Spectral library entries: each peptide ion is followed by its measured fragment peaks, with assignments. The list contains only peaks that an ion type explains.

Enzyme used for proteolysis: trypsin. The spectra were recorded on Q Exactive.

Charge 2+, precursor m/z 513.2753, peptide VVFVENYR
  112.0870: 2 [imm. R-NH3]
  120.0813: 59 [imm. F]
  136.0757: 12 [imm. Y]
  158.0925: 6 [y1-NH3]
  171.1492: 72 [a2]
  175.1193: 17 [y1]
  199.1442: 26 [b2]
  219.1494: 28 [VF-CO internal]
  244.0930: 3 [EN internal]
  247.1437: 10 [VF internal]
  321.1560: 7 [y2-NH3]
  338.1822: 4 [y2]
  435.1985: 6 [y3-NH3]
  452.2256: 13 [y3]
  563.2572: 4 [y4-H2O]
  564.2438: 3 [y4-NH3]
  581.2677: 37 [y4]
  680.3387: 37 [y5]
  827.4061: 100 [y6]
Assignment confidence: near certain

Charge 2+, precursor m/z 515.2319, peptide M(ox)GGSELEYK
  102.0550: 22 [imm. E]
  129.1024: 99 [y1-H2O]
  130.0867: 82 [y1-NH3]
  136.0761: 100 [imm. Y]
  141.0658: 10 [b2-CH4SO]
  147.1131: 90 [y1]
  177.0694: 14 [a2]
  205.0647: 37 [b2]
  243.1330: 17 [EL internal]
  310.1756: 99 [y2]
  414.1629: 11 [b5-CH4SO]
  421.2064: 19 [y3-H2O]
  439.2181: 20 [y3]
  882.4161: 17 [y8]
Assignment confidence: near certain

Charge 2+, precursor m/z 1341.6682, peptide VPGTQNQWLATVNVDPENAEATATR
  175.1192: 4 [y1]
  197.1293: 2 [b2]
  238.1182: 2 [PGT-H2O internal]
  243.1092: 2 [QN internal]
  256.1287: 2 [PGT internal]
  276.1658: 2 [y2]
  384.1852: 4 [PGTQ internal]
  448.2453: 3 [y4]
  483.2598: 2 [b5]
  498.2335: 3 [PGTQN internal]
  519.2859: 5 [y5]
  541.2255: 2 [PENAE internal]
  597.3047: 2 [b6]
  626.2920: 3 [PGTQNQ internal]
  708.3313: 4 [b7-NH3]
  833.4092: 3 [y8]
  962.4497: 2 [y9]
  1059.5071: 100 [y10]
  1174.5271: 5 [y11]
  1387.6406: 6 [y13]
  1658.8004: 6 [y16]
Assignment confidence: near certain

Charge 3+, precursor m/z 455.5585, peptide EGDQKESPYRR
  101.0712: 10 [imm. Q]
  102.0555: 39 [a1]
  112.0875: 7 [imm. R-NH3]
  169.0611: 23 [b2-H2O]
  175.1194: 50 [y1]
  284.0894: 13 [b3-H2O]
  287.6581: 16 [y4-NH3^2]
  296.1727: 21 [y4^2]
  395.7027: 6 [y6-NH3^2]
  449.5542: 13 [precursor-H2O^3]
  532.2880: 20 [y8^2]
  574.3102: 25 [y4-NH3]
  618.3102: 11 [y10^2]
  661.3451: 9 [y5-NH3]
  678.3679: 100 [y5]
  789.3972: 29 [y6-H2O]
  807.4164: 100 [y6]
  935.5128: 95 [y7]
  1046.5355: 71 [y8-NH3]
Assignment confidence: near certain

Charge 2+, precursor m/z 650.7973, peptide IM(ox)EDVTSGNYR
  175.1189: 11 [y1]
  261.1267: 23 [b2]
  392.1105: 8 [M(ox)ED internal]
  509.2515: 7 [y4]
  596.2804: 15 [y5]
  618.7960: 7 [precursor-CH4SO^2]
  697.3242: 80 [y6]
  796.3839: 33 [y7]
  911.4130: 30 [y8]
  1040.4623: 100 [y9]
Assignment confidence: near certain